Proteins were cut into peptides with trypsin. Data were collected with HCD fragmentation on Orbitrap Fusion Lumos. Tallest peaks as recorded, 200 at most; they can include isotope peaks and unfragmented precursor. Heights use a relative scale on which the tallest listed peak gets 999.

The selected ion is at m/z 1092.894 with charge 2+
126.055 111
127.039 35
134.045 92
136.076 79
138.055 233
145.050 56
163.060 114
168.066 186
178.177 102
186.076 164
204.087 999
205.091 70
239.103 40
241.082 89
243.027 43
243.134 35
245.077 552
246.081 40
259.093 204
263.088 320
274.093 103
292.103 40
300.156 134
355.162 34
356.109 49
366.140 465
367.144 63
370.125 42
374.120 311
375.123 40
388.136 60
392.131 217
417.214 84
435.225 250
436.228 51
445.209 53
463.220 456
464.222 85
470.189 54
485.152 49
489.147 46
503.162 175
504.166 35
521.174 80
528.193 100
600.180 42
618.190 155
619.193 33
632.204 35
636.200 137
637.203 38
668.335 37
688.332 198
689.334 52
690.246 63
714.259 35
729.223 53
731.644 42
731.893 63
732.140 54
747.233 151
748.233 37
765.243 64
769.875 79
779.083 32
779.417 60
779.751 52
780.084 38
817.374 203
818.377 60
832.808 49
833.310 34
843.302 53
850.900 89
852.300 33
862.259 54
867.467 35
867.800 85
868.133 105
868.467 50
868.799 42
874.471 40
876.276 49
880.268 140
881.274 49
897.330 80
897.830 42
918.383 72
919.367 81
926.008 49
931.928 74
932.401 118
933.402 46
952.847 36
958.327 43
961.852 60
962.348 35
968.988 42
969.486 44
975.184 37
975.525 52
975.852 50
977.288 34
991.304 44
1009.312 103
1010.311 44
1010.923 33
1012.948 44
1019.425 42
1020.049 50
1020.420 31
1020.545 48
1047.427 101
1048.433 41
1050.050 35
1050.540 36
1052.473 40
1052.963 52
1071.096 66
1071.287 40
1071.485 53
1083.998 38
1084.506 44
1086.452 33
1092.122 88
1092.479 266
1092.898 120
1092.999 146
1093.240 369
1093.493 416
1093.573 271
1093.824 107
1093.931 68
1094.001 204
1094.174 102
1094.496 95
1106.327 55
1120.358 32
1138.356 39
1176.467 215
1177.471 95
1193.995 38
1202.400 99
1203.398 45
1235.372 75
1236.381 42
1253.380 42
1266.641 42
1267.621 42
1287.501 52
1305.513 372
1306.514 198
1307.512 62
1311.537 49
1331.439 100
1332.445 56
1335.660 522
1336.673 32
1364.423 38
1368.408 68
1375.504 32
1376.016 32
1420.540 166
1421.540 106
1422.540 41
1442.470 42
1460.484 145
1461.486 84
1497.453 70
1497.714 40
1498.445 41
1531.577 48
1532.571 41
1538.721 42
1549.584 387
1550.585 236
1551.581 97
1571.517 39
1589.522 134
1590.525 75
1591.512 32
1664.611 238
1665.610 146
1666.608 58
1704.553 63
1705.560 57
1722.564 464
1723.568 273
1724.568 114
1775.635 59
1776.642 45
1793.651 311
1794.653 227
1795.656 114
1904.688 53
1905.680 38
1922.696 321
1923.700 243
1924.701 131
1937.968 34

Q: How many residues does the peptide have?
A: It contains 18 residues.

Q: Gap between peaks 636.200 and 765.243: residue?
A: With a residue mass of 129.043, glutamate (E) matches the gap of 129.043.

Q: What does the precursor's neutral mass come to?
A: Result 2183.773 Da; calc: (m/z − 1.00728) × 2.

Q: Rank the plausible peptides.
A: ELGYPQEDDEEDEDEEED - 98%

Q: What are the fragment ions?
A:
- 134.045: y1+
- 263.088: y2+
- 392.131: y3+
- 521.174: y4+
- 636.200: y5+
- 765.243: y6+
- 880.268: y7+
- 1009.312: y8+
- 1138.356: y9+
- 1253.380: y10+
- 1368.408: y11+
- 1497.453: y12+
- 1722.564: y14+
- 243.134: b2+
- 300.156: b3+
- 463.220: b4+
- 688.332: b6+
- 817.374: b7+
- 932.401: b8+
- 1047.427: b9+
- 1176.467: b10+
- 1305.513: b11+
- 1420.540: b12+
- 1549.584: b13+
- 1664.611: b14+
- 1793.651: b15+
- 1922.696: b16+
- 245.077: y2-H2O+
- 374.120: y3-H2O+
- 503.162: y4-H2O+
- 618.190: y5-H2O+
- 747.233: y6-H2O+
- 862.259: y7-H2O+
- 991.304: y8-H2O+
- 1235.372: y10-H2O+
- 1704.553: y14-H2O+
- 445.209: b4-H2O+
- 1287.501: b11-H2O+
- 1531.577: b13-H2O+
- 1775.635: b15-H2O+
- 1904.688: b16-H2O+
- 435.225: a4+
- 1092.898: prec++
- 241.082: int EE-H2O
- 259.093: int EE
- 355.162: int PQE
- 370.125: int EEE-H2O
- 388.136: int EEE
- 470.189: int PQED
- 489.147: int EDDE
- 714.259: int PQEDDE
- 136.076: Y immonium
- 246.081: y2-H2O+ isotope
- 375.123: y3-H2O+ isotope
- 436.228: a4+ isotope
- 464.222: b4+ isotope
- 504.166: y4-H2O+ isotope
- 619.193: y5-H2O+ isotope
- 637.203: y5+ isotope
- 689.334: b6+ isotope
- 748.233: y6-H2O+ isotope
- 818.377: b7+ isotope
- 881.274: y7+ isotope
- 933.402: b8+ isotope
- 1010.311: y8+ isotope
- 1048.433: b9+ isotope
- 1177.471: b10+ isotope
- 1236.381: y10-H2O+ isotope
- 1306.514: b11+ isotope
- 1307.512: b11+ 2nd isotope
- 1421.540: b12+ isotope
- 1422.540: b12+ 2nd isotope
- 1498.445: y12+ isotope
- 1532.571: b13-H2O+ isotope
- 1550.585: b13+ isotope
- 1551.581: b13+ 2nd isotope
- 1665.610: b14+ isotope
- 1666.608: b14+ 2nd isotope
- 1705.560: y14-H2O+ isotope
- 1723.568: y14+ isotope
- 1724.568: y14+ 2nd isotope
- 1776.642: b15-H2O+ isotope
- 1794.653: b15+ isotope
- 1795.656: b15+ 2nd isotope
- 1905.680: b16-H2O+ isotope
- 1923.700: b16+ isotope
- 1924.701: b16+ 2nd isotope

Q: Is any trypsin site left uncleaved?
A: No missed cleavages.

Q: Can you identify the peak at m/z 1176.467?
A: Assignment for m/z 1176.467: b10+, i.e. the first 10 residues (ELGYPQEDDE), charge 1+.